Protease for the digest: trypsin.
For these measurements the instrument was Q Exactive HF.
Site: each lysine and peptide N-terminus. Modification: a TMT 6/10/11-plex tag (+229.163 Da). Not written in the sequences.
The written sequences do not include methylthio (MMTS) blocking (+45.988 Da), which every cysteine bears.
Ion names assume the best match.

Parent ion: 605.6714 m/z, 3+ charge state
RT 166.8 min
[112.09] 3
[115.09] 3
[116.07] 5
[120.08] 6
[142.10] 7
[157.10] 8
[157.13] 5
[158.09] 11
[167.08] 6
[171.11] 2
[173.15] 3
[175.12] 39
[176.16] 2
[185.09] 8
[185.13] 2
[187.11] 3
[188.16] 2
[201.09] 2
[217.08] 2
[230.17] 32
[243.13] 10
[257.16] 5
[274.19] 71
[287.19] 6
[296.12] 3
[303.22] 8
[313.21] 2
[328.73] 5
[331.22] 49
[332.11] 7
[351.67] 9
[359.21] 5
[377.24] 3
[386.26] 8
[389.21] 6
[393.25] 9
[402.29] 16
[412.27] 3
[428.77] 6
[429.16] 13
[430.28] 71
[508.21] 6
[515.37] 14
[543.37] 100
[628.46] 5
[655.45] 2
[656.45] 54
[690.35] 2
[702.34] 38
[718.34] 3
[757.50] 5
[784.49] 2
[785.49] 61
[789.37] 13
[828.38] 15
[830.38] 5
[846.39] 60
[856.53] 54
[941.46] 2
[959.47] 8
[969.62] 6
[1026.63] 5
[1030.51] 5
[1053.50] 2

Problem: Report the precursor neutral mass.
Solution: The calculation (m/z − 1.00728) × 3 returns 1813.992 Da.

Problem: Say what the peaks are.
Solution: y1+ +R 175.12 | y2+ +V 274.19 | y3+ +D 389.21 | y6+ +PSE 702.34 | y6++ 351.67 | y7+ +S 789.37 | y8+ +G 846.39 | y9+ +L 959.47 | y10+ +A 1030.51 | b1+ +T 331.22 | b2+ +V 430.28 | b3+ +L 543.37 | b4+ +L 656.45 | b5+ +E 785.49 | b6+ +A 856.53 | b7+ +L 969.62 | b8+ +G 1026.63 | y1-NH3+ 158.09 | y2-NH3+ 257.16 | y8-H2O+ 828.38 | y9-H2O+ 941.46 | b2-H2O+ 412.27 | a1+ 303.22 | a2+ 402.29 | a3+ 515.37 | a4+ 628.46 | a5+ 757.50 | internal-SP-CO 157.10 | internal-AL-CO 157.13 | internal-SP-H2O 167.08 | internal-LG 171.11 | internal-SP 185.09 | internal-AL 185.13 | internal-EA 201.09 | internal-SE 217.08 | internal-LE 243.13 | internal-SED 332.11 | internal-PSED 429.16 | immonium R-NH3 112.09 | whole tag 230.17

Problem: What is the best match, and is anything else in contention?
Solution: TVLLEALGSPSEDVR
ID confidence: high

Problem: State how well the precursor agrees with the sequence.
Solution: Theoretical m/z 605.6736; mass error -3.6 ppm.

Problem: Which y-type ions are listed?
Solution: y1, y2, y3, y6, y7, y8, y9 and y10.